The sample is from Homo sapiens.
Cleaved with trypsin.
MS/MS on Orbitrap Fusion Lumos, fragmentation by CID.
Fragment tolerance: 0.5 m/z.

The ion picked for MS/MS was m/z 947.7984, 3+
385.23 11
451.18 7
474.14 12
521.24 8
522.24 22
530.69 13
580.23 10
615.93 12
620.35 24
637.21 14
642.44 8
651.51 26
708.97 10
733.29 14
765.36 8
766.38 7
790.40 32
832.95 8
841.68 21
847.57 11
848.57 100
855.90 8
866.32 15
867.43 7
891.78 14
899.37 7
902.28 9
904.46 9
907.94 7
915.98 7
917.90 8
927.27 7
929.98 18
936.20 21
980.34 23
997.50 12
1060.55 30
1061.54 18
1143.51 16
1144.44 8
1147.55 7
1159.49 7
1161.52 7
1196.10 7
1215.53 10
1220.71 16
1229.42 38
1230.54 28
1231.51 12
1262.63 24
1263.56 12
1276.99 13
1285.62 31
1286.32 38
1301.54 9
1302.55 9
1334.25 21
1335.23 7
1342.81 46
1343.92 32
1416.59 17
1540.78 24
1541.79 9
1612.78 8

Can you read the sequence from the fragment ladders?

Since the precursor at m/z 947.7984 has charge 3+, its neutral mass is 2840.373 Da.

With water plus a proton (19.018) as the starting point, the y ladder from the C-terminus reads:
y ion 385.23: +366.21 = unidentified residues
y ion 522.24: +137.01 = H
y ion 637.21: +114.97 = D
y ion 765.36: +128.15 = Q
y ion 866.32: +100.96 = T
y ion 980.34: +114.02 = N
y ion 1143.51: +163.17 = Y
y ion 1230.54: +87.03 = S
y ion 1301.54: +71.00 = A
y ion 1416.59: +115.05 = D
From the last y ion to the intact peptide (MH+): 1424.79 = unidentified residues

b ladder (N-terminus first), start = proton (1.007):
b2 521.24: +520.23 = a gap that fits D + T, or E + S, after taking off the terminal +304.21 (order open)
b3 620.35: +99.11 = V
b4 733.29: +112.94 = L/I
b ion 1060.55: +327.26 = unidentified residues
b ion 1147.55: +87.00 = S
b ion 1262.63: +115.08 = D
b ion 1540.78: +278.15 = a gap that fits D + Y, or F + M, or M + M(+15.99) (order open)

b 1262.63 plus y 1416.59 differs from the neutral mass plus two protons by 163.17 = Y

Together the steps give <gap 520.23>VL<gap 327.26>SDYDASYNTQDH<gap 366.21>, with each open stretch written as its mass. Leu and Ile weigh the same, so both are written L.

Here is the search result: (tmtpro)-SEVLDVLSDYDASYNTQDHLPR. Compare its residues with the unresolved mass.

520.23 = (tmtpro)-SE (calculated 520.282)
327.26 = DVL (calculated 327.179)
366.21 = LPR (calculated 366.238)
Peptide mass: 2840.379 Da (calculated).

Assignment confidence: very strong
Fragment annotation: b19 2+ 1229.42 | y13 2+ 790.40 | b20 2+ 1285.62 | b7 1060.55 | y10 1230.54 | y11 2+ 651.51 | b11 1540.78 | b9 1262.63 | b3 620.35 | y8 980.34 | y4 522.24 | b21 2+ 1334.25 | b7 isotope 1061.54 | y12 1416.59 | y9 1143.51 | y7 866.32 | y5 637.21 | b4 733.29 | y15 2+ 891.78 | y17 2+ 997.50 | y10 isotope 1231.51 | y10 2+ 615.93 | b9 isotope 1263.56 | y3 385.23 | y12 2+ 708.97 | b11 isotope 1541.79 | y11 isotope 1302.55 | y11 1301.54 | y9 isotope 1144.44 | b2 521.24 | y6 765.36 | y11-H2O 2+ 642.44 | y7 isotope 867.43 | b8 1147.55 | y20 2+ 1161.52